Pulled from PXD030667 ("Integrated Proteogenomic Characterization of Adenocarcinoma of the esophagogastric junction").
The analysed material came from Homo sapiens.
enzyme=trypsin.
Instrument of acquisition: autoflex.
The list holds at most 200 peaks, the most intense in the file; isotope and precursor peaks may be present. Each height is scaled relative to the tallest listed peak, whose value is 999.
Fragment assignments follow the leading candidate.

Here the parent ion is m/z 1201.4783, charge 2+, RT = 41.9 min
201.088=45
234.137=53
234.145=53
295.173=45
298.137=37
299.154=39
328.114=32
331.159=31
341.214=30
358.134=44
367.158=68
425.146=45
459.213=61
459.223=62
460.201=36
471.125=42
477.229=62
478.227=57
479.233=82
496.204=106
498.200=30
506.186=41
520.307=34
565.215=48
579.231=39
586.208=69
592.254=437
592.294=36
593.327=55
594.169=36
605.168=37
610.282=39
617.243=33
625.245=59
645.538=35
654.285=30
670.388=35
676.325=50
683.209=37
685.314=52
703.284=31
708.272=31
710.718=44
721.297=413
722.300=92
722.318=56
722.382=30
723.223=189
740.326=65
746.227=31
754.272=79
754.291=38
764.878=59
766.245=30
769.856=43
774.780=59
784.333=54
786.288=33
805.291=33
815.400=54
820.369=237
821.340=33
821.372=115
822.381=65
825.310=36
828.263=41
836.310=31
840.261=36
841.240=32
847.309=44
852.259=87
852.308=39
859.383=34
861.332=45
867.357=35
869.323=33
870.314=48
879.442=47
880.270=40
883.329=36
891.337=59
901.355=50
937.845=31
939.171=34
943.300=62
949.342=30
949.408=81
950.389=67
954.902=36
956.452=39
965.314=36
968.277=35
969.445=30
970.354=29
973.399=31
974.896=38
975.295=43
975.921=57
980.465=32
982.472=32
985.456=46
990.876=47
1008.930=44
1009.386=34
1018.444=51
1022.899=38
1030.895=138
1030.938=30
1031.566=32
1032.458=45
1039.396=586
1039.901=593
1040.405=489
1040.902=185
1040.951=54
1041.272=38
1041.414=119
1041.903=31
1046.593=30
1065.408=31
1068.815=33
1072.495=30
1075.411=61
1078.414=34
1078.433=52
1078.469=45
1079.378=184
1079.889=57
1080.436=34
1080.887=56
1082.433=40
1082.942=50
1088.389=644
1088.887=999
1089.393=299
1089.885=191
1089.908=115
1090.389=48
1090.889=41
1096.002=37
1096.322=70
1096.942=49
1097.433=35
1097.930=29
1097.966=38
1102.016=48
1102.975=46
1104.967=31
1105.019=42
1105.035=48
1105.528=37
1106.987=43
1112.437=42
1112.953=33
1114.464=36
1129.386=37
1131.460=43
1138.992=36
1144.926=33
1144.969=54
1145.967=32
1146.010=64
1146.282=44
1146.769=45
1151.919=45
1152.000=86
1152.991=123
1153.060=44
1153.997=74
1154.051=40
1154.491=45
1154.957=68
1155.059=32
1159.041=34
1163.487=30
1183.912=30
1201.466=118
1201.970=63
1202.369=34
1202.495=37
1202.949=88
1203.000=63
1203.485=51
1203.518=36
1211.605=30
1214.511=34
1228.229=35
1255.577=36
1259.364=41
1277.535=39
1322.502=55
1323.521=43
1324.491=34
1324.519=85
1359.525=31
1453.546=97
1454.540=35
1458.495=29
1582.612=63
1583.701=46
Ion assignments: y2 = 234.145, y4 = 477.229, y5 = 592.254, y6 = 721.297, y7 = 820.369, y9 = 1080.436, y11 = 1324.519, y18++ = 1088.389, y19++ = 1144.926, b9 = 1078.433, b11 = 1322.502, b12 = 1453.546, y3-H2O = 331.159, y4-H2O = 459.223, y4-NH3 = 460.201, y6-H2O = 703.284, y17-H3PO4++ = 990.876, y18-H3PO4++ = 1039.396, y18-H2O++ = 1079.378, b6-H3PO4 = 593.327, b7-H3PO4 = 722.382, b9-H3PO4 = 980.465, int(PAE) = 298.137, int(PAES(+79.97)EE) = 723.223, y6 M+1 = 722.300, y7 M+1 = 821.372, y7 M+2 = 822.381, y18-H3PO4++ M+1 = 1039.901, y18-H3PO4++ M+2 = 1040.405, y18-H3PO4++ M+3 = 1040.902, y18-H2O++ M+1 = 1079.889, y18++ M+1 = 1088.887, y18++ M+2 = 1089.393, y18++ M+3 = 1089.885, b12 M+1 = 1454.540
First choice: LLPAES(+79.97)EEEDEMEVEDQDSK (99%)
Molecular formula: C94H149N22O47PS; Precursor error: +0.7 ppm; Matched intensity: 46%; Source protein: Protein cereblon (CRBN, Q96SW2); Residues: 20-39; Organism: Homo sapiens; Residues the ladder does not order: P3-E9, D10-E11, Q17-D18, S19-K20